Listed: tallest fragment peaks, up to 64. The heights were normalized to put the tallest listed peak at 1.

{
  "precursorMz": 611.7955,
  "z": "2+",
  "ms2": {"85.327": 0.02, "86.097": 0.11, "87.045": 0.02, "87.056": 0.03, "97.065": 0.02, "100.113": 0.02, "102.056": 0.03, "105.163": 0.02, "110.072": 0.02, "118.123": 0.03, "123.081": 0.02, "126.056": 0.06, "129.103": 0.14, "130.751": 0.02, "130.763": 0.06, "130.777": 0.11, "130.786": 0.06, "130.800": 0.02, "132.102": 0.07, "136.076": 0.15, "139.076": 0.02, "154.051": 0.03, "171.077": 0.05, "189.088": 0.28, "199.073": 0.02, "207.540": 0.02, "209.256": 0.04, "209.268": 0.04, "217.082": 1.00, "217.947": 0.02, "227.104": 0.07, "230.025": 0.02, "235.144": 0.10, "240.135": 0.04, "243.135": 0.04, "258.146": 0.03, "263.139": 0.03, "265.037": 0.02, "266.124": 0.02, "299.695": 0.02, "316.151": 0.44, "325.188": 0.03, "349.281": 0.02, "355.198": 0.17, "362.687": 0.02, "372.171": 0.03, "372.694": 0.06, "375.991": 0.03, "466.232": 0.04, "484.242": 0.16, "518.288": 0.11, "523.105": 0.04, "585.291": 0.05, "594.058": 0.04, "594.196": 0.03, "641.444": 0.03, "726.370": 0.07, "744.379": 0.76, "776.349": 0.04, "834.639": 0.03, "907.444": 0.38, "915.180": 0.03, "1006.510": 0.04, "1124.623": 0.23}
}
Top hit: SEVYPEKEEL [0.99]
Molecular formula: C54H83N11O21 | Calculated mass: 1221.5765 Da | Precursor mass error: -0.0 ppm | Protein: Solute carrier family 2, facilitated glucose transporter member 5 (SLC2A5, P22732) | Protein positions: 482-491 | Precursor neutral mass: 1221.576 Da
Fragment annotation: y1 +L 132.102; y4 +KEE 518.288; y6 +PE 744.379; y6 2+ 372.694; y7 +Y 907.444; y8 +V 1006.510; b2 +SE 217.082; b3 +V 316.151; y2-H2O 243.135; y6-H2O 726.370; b2-H2O 199.073; a2 189.088; internal PE 227.104; internal VY-CO 235.144; internal EK-H2O 240.135; internal EK 258.146; internal VY 263.139; internal PEK 355.198; internal PEKE 484.242; imm. L/I 86.097; imm. E 102.056; imm. Y 136.076

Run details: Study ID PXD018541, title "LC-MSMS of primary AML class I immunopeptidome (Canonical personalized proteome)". Source organism: Homo sapiens. No protease was added before measurement. Data were collected on Q Exactive HF.